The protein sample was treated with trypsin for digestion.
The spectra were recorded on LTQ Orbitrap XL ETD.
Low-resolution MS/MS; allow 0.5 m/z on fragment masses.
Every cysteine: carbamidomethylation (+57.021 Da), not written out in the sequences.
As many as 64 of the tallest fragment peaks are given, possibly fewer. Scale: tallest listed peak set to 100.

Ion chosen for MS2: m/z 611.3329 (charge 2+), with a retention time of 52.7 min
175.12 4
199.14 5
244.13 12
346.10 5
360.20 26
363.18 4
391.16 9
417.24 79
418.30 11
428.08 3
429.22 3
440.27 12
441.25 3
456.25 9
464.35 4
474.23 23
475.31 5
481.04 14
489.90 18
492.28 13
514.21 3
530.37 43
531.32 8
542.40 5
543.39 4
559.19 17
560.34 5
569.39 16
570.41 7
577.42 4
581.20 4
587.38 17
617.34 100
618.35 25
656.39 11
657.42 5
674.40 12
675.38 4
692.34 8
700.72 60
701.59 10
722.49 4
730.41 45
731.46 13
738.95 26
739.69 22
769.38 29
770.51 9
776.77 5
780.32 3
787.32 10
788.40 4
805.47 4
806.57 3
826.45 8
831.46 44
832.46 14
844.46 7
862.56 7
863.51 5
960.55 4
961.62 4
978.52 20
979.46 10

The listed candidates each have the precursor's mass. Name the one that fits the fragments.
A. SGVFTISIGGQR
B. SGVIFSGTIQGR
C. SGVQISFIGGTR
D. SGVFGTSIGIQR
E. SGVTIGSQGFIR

A fits best. For the b and y ions, the match counts are 15 for A, 6 for B, 5 for C, 7 for D and 7 for E.

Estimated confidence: very strong
Explained peaks:
y1 175.12
y3 360.20
y4 417.24
y5 530.37
y6 617.34
y7 730.41
y8 831.46
y9 978.52
y9(2+) 489.90
b3 244.13
b4 391.16
b5 492.28
b7 692.34
b8 805.47
b9 862.56
y9-H2O 960.55
b5-H2O 474.23
b6-H2O 587.38
b7-H2O 674.40
b9-H2O 844.46
a4 363.18
a5 464.35
a6 577.42
y4 isotope 418.30
b5-H2O isotope 475.31
y5 isotope 531.32
y6 isotope 618.35
b7-H2O isotope 675.38
y7 isotope 731.46
y8 isotope 832.46
b9 isotope 863.51
y9 isotope 979.46